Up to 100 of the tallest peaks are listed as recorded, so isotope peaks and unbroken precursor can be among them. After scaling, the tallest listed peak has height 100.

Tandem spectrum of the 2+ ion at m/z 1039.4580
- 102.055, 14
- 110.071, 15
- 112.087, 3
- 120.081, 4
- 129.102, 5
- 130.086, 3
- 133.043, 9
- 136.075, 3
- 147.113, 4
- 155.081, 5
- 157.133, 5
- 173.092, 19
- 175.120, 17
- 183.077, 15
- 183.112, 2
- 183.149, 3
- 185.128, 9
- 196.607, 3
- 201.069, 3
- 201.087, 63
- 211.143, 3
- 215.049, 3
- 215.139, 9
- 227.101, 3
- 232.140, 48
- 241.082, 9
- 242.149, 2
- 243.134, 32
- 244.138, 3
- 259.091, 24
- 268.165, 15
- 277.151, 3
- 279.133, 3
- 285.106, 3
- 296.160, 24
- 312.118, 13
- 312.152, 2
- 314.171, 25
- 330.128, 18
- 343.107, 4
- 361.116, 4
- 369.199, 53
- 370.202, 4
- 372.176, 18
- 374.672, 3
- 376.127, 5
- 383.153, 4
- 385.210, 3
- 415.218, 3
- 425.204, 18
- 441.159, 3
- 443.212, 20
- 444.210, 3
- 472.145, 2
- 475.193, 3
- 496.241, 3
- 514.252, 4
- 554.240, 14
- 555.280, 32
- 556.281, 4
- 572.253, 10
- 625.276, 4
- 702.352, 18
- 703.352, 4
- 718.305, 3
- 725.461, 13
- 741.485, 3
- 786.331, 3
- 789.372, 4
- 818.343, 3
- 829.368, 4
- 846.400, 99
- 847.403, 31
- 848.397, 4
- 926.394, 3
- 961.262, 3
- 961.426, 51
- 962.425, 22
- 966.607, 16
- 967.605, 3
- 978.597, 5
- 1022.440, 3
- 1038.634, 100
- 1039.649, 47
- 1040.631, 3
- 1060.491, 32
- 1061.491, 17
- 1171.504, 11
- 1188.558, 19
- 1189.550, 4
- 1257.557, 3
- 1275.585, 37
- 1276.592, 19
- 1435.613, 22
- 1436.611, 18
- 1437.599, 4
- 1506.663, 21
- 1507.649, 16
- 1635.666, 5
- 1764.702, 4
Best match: EALEEAC(cam)SQVDGSFWHGR [secure]
Mods: carbamidomethylation on C7; Chemical formula: C88H128N26O31S; Precursor error: +2.6 ppm; Share of listed intensity explained: 76%; Bond coverage: 16 of 17; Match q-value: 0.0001; From protein: Nucleic acid-binding protein (NCU16466, V5IRR9); Location: 139-156; Organism: Neurospora crassa; Observed mass: 2076.901 Da; Stretches of unproven order: E1-A2
Peak assignments: 846.40 [y7] | 201.09 [b2] | 369.20 [y3] | 961.43 [y8] | 232.14 [y2] | 1275.59 [y11] | 555.28 [y4] | 1060.49 [y9] | 243.13 [internal LE] | 847.40 [y7 M+1] | 314.17 [b3] | 296.16 [b3-H2O] | 259.09 [internal EE] | 1435.61 [y12] | 962.43 [y8 M+1] | 1506.66 [y13] | 443.21 [b4] | 173.09 [a2] | 1276.59 [y11 M+1] | 1188.56 [y10] | 372.18 [internal LEE] | 330.13 [internal EEA] | 1436.61 [y12 M+1] | 702.35 [y5] | 425.20 [b4-H2O] | 175.12 [y1] | 1061.49 [y9 M+1] | 110.07 [immonium H] | 183.08 [b2-H2O] | 102.06 [a1] | 554.24 [b5-H2O] | 312.12 [internal EEA-H2O] | 1171.50 [y10-NH3] | 572.25 [b5] | 241.08 [internal EE-H2O] | 185.13 [internal AL] | 133.04 [immonium C(cam)] | 215.14 [internal LE-CO] | 1635.67 [y14] | 157.13 [internal AL-CO] | 376.13 [internal C(cam)SQ] | 789.37 [y6] | 703.35 [y5 M+1] | 625.28 [b6-H2O] | 343.11 [internal EAC(cam)-H2O] | 120.08 [immonium F] | 829.37 [y7-NH3] | 556.28 [y4 M+1] | 370.20 [y3 M+1] | 1764.70 [y15] | 361.12 [internal EAC(cam)] | 1257.56 [y11-H2O] | 475.19 [internal C(cam)SQV] | 244.14 [internal LE M+1] | 112.09 [immonium R-NH3] | 818.34 [y14^2+] | 415.22 [a4] | 718.31 [y12^2+]

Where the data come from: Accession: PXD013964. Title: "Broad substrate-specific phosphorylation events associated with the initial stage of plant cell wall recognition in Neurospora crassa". Organism: Neurospora crassa. Recorded for this sample: strain: FGSC 2489; genotype: wild type; medium: Vogel's salts, pre-grown on 2% sucrose; treatment: glucomannodextrins; dose: 2 mM; time: 2 minute. Digested with trypsin. Mass spectrometer: Q Exactive.